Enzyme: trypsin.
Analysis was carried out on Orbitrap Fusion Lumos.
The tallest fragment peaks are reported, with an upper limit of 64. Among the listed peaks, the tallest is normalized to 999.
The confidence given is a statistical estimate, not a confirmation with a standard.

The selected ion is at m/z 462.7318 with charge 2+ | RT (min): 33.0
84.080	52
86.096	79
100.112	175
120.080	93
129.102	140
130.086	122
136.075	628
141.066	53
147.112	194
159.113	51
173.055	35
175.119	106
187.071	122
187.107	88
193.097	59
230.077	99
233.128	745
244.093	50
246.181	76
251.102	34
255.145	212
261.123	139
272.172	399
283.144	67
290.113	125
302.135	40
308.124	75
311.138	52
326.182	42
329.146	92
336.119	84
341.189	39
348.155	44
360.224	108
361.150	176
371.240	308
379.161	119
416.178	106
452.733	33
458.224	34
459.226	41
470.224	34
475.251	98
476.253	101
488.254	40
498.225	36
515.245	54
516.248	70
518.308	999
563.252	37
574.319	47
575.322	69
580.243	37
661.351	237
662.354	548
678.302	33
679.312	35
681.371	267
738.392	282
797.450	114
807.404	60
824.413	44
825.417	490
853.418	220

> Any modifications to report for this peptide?
None to report.

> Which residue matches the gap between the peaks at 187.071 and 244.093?
Gap of 57.022 observed, consistent with residue mass 57.021 for glycine (G).

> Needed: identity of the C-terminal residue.
Arginine (R)

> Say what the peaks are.
y1 = 175.12; y2 = 272.17; y3 = 371.24; y4 = 518.31; y5 = 681.37; y5++ = 341.19; y6 = 738.39; y7 = 853.42; b2 = 187.07; b3 = 244.09; y2-NH3 = 255.15; internal DG = 173.06; internal YF-CO = 283.14; internal YF = 311.14; internal DGY = 336.12; imm. F = 120.08; imm. Y = 136.08

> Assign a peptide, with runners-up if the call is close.
ADGYFVPR (almost certain)

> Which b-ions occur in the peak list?
b2 and b3.